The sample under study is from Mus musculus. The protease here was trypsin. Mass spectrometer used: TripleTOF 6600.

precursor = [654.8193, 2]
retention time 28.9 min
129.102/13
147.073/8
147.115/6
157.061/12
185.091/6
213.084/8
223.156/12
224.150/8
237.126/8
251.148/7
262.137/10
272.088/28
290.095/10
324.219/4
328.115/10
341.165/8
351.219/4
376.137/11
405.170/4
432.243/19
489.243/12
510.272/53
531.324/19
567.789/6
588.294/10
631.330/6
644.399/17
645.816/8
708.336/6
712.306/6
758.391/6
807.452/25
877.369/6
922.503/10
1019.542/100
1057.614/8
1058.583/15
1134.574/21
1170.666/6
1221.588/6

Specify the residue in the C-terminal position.
Lysine (K)

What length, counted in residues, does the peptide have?
The peptide has 12 residues.

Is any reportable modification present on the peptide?
No, there is none to report.

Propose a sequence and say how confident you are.
#1 SSDPDYLVAVDK (very strong)

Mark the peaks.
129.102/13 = y1-H2O
147.073/8 = a2
147.115/6 = y1
157.061/12 = b2-H2O
185.091/6 = int DP-CO
213.084/8 = int DP
223.156/12 = ?
224.150/8 = ?
237.126/8 = ?
251.148/7 = ?
262.137/10 = y2
272.088/28 = b3-H2O
290.095/10 = b3
324.219/4 = ?
328.115/10 = int DPD
341.165/8 = ?
351.219/4 = ?
376.137/11 = ?
405.170/4 = ?
432.243/19 = y4
489.243/12 = ?
510.272/53 = y9++
531.324/19 = y5
567.789/6 = y10++
588.294/10 = int PDYLV
631.330/6 = ?
644.399/17 = y6
645.816/8 = prec-H2O++
708.336/6 = ?
712.306/6 = ?
758.391/6 = ?
807.452/25 = y7
877.369/6 = b8
922.503/10 = y8
1019.542/100 = y9
1057.614/8 = ?
1058.583/15 = ?
1134.574/21 = y10
1170.666/6 = ?
1221.588/6 = y11

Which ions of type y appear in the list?
y1, y2, y4, y5, y6, y7, y8, y9, y10 and y11.